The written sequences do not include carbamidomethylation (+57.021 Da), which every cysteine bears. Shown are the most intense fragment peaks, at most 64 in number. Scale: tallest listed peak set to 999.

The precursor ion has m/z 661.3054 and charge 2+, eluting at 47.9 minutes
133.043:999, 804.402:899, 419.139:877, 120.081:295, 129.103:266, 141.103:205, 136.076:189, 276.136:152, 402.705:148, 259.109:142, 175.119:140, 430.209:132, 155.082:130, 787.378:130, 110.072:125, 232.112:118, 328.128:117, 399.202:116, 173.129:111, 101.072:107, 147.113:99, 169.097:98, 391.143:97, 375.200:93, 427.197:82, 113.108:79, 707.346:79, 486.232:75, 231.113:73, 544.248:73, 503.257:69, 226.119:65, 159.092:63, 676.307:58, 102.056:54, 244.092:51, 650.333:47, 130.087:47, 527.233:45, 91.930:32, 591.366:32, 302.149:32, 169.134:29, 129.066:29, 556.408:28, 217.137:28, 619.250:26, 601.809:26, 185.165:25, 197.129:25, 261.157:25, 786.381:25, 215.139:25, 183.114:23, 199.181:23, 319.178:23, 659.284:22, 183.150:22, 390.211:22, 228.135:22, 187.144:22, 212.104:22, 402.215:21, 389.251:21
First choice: (pyro)-QFCVPGFQNNK, probability 99%
Mods: cyclisation to pyroglutamate on the N-terminus; Precursor error: +3.1 ppm; Share of listed intensity explained: 69%; Backbone bonds with an ion: 9 of 10; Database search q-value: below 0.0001; Protein match: Choline transporter-like protein 2 (Slc44a2, Q8BY89); Taxon: Mus musculus; Precursor neutral mass: 1320.596 Da; Stretches of unproven order: Q1-F2
Fragment annotation: 101.072 [Imm-Q], 120.081 [Imm-F], 129.103 [y1-H2O], 130.087 [y1-NH3], 133.043 [Imm-C(cam)], 147.113 [y1], 155.082 [internal PG], 169.134 [internal VP-CO], 197.129 [internal VP], 231.113 [a2], 259.109 [b2], 261.157 [y2], 276.136 [internal FQ], 302.149 [internal PGF], 375.200 [y3], 391.143 [a3], 402.705 [y7++], 419.139 [b3], 430.209 [internal PGFQ], 486.232 [y4-NH3], 503.257 [y4], 650.333 [y5], 707.346 [y6], 787.378 [y7-NH3], 804.402 [y7]

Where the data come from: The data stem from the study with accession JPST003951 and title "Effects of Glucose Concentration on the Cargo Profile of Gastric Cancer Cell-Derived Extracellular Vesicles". Species: Mus musculus. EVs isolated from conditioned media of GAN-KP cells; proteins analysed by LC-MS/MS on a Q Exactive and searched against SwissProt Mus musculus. Experimental condition: strain: GAN-KP gastric cancer cells; material: extracellular vesicles from conditioned medium. Proteolysis was carried out with trypsin. MS/MS acquired on Q Exactive.